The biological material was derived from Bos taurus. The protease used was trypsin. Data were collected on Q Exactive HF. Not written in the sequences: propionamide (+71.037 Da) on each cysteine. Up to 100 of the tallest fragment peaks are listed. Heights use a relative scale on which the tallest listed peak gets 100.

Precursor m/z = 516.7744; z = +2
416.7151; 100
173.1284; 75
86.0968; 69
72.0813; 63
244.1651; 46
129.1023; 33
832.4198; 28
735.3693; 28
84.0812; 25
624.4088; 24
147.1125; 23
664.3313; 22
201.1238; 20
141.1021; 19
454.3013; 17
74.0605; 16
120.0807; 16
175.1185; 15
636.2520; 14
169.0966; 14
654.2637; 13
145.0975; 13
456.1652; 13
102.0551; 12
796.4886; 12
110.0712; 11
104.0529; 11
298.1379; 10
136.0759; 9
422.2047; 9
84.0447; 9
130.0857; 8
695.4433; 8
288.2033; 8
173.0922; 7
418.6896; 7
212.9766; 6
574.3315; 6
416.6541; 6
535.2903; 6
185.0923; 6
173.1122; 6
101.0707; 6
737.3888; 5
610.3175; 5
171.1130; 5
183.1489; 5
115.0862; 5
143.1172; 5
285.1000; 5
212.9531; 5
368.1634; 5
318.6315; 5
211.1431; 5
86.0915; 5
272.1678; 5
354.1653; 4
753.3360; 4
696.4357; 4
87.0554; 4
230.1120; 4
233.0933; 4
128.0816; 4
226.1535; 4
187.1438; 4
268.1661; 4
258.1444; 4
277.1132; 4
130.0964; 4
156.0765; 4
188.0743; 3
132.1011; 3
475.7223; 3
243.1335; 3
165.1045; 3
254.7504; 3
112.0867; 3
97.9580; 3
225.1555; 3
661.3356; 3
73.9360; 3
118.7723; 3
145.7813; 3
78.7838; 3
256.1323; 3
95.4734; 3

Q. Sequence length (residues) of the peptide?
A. Length: 10 residues.

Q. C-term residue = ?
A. Lysine, K.

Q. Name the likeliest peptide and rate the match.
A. SLPAELSGMK (prob. 99%)

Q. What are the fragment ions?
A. 416.7151 = y8(2+), 173.1284 = a2, 86.0968 = L/I immonium, 129.1023 = y1-18, 832.4198 = y8, 735.3693 = y7, 84.0812 = K-17 immonium, 147.1125 = y1, 664.3313 = y6, 201.1238 = b2, 102.0551 = E immonium, 104.0529 = M immonium, 298.1379 = internal PAE, 422.2047 = y4, 84.0447 = E-18 immonium, 130.0857 = y1-17, 535.2903 = y5, 737.3888 = b8-18, 258.1444 = internal LSG

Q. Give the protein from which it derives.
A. Leucine-rich repeat-containing protein 40 (LRRC40, A0A3Q1MRT9), residues 211 to 220.